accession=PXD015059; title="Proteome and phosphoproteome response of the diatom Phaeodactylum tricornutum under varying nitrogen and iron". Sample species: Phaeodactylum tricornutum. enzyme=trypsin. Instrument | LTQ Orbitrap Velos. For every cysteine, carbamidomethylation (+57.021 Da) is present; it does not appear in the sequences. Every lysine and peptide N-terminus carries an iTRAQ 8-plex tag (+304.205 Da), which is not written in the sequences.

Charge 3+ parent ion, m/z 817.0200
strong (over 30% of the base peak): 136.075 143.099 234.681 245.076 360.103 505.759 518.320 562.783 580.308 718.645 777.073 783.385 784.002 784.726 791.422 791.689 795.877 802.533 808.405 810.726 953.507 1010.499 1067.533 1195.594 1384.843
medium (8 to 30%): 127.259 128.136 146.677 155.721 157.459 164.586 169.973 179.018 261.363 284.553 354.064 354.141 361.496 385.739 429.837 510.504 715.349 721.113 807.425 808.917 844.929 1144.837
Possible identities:
* NVYSGGAGGGAEDDADFADDEL, 60%
* other, 40%
Precursor neutral mass: 2448.038 Da
Labelled peaks:
136.075  imm(Y)
360.103  internal-EDD
518.320  b(2)
807.425  b(5)-H2O
808.405  b(5)-NH3
953.507  b(7)
1067.533  b(9)
1195.594  b(11)